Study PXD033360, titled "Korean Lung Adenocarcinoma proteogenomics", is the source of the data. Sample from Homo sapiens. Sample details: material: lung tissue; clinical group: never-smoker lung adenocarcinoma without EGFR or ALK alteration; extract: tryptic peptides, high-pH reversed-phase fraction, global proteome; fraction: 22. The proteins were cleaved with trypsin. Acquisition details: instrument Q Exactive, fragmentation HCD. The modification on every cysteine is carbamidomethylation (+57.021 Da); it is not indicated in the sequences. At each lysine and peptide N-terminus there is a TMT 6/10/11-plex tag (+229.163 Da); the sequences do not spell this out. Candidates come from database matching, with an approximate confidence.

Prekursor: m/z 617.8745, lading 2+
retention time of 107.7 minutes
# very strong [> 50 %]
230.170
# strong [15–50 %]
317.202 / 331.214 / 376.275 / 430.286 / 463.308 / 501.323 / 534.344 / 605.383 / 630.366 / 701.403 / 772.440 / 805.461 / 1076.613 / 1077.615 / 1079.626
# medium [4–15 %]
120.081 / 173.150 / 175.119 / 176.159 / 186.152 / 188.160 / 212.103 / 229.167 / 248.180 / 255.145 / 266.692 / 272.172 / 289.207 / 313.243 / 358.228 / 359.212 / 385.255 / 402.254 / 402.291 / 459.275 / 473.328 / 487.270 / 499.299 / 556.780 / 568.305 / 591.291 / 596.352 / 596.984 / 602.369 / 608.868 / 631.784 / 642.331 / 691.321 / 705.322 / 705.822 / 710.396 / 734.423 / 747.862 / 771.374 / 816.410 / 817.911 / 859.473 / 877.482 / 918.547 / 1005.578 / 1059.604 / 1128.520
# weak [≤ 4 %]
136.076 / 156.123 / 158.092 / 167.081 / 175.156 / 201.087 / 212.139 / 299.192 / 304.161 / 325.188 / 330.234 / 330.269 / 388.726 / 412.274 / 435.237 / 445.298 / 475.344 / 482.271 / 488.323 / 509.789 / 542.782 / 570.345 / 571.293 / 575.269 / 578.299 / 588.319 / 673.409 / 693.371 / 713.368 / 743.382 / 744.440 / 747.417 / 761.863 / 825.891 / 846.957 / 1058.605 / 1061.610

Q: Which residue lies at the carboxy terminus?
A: Lysine (K)

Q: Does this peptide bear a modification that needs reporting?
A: The answer is no.

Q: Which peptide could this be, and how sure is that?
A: SLAEAASK
Match confidence: high

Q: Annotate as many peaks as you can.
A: 230.170 cleaved tag, 630.366 b_4, 317.202 b_1, 376.275 y_1, 605.383 y_4, 701.403 b_5, 501.323 b_3, 430.286 b_2, 805.461 y_6, 772.440 b_6, 463.308 y_2, 534.344 y_3, 402.291 a_2, 918.547 y_7, 734.423 y_5, 289.207 a_1, 602.369 a_4, 859.473 b_7, 608.868 parent-H2O²⁺, 473.328 a_3, 412.274 b_2-H2O, 673.409 a_5, 445.298 y_2-H2O, 744.440 a_6

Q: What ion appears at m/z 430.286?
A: At m/z 430.286: b_2, corresponding to the first 2 residues (SL), charge 1+.

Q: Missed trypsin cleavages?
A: No.

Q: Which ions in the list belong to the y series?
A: y1, y2, y3, y4, y5, y6 and y7.